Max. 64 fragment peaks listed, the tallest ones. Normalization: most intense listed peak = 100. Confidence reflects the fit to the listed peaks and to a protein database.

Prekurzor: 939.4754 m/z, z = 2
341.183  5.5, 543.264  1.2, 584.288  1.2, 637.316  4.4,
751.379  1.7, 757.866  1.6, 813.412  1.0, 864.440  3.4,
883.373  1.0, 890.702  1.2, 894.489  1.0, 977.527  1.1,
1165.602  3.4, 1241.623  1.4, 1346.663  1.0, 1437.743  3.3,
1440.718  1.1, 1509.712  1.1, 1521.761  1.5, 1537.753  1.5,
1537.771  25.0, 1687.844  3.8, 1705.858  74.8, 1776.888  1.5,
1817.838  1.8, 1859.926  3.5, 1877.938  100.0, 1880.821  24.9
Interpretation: TAPAPTSSSTININTSTSK, probability 90%
Modified residues: none; Monoisotopic mass: 1876.9378 Da; Share of listed intensity explained: 82%; Cleavages seen: 8 of 18; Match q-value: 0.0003; Protein's organism: Mus musculus; Neutral mass: 1876.936 Da; Stretches of unproven order: P3-A4, T6-S8, S9-T10, N12-I13, N14-K19
Labelled peaks:
341.183  5.5 "b4", 543.264  1.2 "?", 584.288  1.2 "?", 637.316  4.4 "y6",
751.379  1.7 "?", 757.866  1.6 "?", 813.412  1.0 "?", 864.440  3.4 "y8",
883.373  1.0 "?", 890.702  1.2 "?", 894.489  1.0 "?", 977.527  1.1 "y9",
1165.602  3.4 "y11", 1241.623  1.4 "b13", 1346.663  1.0 "?", 1437.743  3.3 "?",
1440.718  1.1 "y14", 1509.712  1.1 "?", 1521.761  1.5 "?", 1537.753  1.5 "?",
1537.771  25.0 "y15", 1687.844  3.8 "y17-H2O", 1705.858  74.8 "y17", 1776.888  1.5 "y18",
1817.838  1.8 "?", 1859.926  3.5 "?", 1877.938  100.0 "prec", 1880.821  24.9 "?"

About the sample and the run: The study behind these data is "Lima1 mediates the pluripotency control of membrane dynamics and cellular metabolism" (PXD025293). Organism(s): Mus musculus. Conditions of this sample: treatment: proximity-dependent biotinylation of Lima1 interactors; extract: anti-biotin antibody enrichment of biotinylated peptides. The enzyme used for digestion was trypsin. Mass spectrometer used: timsTOF Pro. These are deconvoluted peaks, so an ion of higher charge, the precursor included, can appear at its 1+ m/z.